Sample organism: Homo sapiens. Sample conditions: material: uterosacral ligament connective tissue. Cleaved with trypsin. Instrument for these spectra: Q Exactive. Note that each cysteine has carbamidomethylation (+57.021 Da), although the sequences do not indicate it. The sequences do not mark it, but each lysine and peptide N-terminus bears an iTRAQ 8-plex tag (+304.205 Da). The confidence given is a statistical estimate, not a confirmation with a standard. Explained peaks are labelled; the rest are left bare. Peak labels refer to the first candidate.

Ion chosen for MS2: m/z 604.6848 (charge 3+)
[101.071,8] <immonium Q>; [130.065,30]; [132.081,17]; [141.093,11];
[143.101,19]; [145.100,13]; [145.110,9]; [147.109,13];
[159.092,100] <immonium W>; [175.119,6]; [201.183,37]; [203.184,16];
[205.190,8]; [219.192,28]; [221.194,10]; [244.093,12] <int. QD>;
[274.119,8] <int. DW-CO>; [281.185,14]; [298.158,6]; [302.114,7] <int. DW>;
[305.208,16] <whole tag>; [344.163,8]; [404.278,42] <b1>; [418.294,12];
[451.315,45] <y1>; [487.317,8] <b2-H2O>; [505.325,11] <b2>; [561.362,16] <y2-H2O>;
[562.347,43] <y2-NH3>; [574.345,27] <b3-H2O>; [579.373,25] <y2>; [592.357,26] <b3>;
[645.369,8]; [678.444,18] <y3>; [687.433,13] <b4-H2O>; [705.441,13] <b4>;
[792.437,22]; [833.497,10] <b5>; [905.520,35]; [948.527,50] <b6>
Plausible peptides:
- VTSIQDWVQK - 99%
Monoisotopic mass: 1811.0403 Da; Mass error: -4.2 ppm; Explained intensity: 61%; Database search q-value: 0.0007; From protein: Haptoglobin (HP, P00738); Residues: 392-401; Organism: Homo sapiens; Neutral mass: 1811.033 Da; Order not shown by the fragments: none